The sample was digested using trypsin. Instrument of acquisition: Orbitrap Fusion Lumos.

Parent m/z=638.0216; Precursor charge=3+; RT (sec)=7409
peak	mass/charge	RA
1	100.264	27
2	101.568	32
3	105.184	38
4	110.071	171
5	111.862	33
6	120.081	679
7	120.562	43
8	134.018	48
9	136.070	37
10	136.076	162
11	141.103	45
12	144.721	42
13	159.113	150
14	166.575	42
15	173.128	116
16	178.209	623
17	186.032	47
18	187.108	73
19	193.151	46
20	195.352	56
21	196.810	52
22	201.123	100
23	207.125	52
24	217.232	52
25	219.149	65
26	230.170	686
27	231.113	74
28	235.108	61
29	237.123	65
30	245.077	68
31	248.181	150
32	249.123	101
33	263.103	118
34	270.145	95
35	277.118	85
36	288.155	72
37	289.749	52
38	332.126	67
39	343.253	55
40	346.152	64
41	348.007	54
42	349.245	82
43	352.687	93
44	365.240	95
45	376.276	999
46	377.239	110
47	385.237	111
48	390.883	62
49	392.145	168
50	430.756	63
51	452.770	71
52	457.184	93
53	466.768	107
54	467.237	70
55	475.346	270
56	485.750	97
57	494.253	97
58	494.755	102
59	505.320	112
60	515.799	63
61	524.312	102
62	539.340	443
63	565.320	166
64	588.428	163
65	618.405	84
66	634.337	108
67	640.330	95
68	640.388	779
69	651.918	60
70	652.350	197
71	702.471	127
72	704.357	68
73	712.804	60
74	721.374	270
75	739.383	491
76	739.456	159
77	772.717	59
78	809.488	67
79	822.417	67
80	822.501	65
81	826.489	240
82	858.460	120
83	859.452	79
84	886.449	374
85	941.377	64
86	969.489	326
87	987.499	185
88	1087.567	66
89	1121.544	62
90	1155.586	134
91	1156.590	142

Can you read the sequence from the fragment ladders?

Taking the precursor at m/z 638.0216 with its charge of 3+, we get a neutral mass of 1911.043 Da.

From a start of water plus a proton (19.018), the y ions read from the C-terminal end:
y1 376.276: +357.258 = K(+229.16)
y2 539.340: +163.064 = Y
y3 640.388: +101.048 = T
y4 739.456: +99.068 = V
y5 826.489: +87.033 = S
The gap from the last y ion to the whole peptide (MH+) is 1085.56, which corresponds to an unread stretch

b ladder, read from the N-terminal end, beginning with a proton (1.007):
b1 377.239: +376.232 = F with the terminal +229.16
b3 565.320: +188.081 = a gap consistent with G + M, or S + T
b4 652.350: +87.030 = S
b5 739.383: +87.033 = S
b6 886.449: +147.066 = F
b7 987.499: +101.050 = T

From b 987.499, y 826.489 and the neutral mass: 99.07 = V

What the steps support is [+229.1629]-F[188.081]SSFTVSVTYK[+229.1629]; they leave the rest open.

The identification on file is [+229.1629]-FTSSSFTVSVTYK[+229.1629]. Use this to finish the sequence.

The gap of 188.081 is TS, calculated 188.080.
Total: 1911.040 Da calculated, 1911.043 Da from the precursor.

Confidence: 99%
What each peak is: imm F = 120.081; imm Y = 136.076; internal-VS-CO = 159.113; internal-TV-CO = 173.128; internal-VS = 187.108; internal-TV = 201.123; whole tag = 230.170; internal-FT-H2O = 231.113; internal-SF = 235.108; internal-FT = 249.123; internal-TVS-H2O = 270.145; internal-TVS = 288.155; a1 = 349.245; y1 = 376.276; b1 = 377.239; y2 = 539.340; b3 = 565.320; b4-H2O = 634.337; y3 = 640.388; b4 = 652.350; b5-H2O = 721.374; b5 = 739.383; y4 = 739.456; y5 = 826.489; a6 = 858.460; b6 = 886.449; b7-H2O = 969.489; b7 = 987.499; b9-H2O = 1155.586; b9-H2O iso1 = 1156.590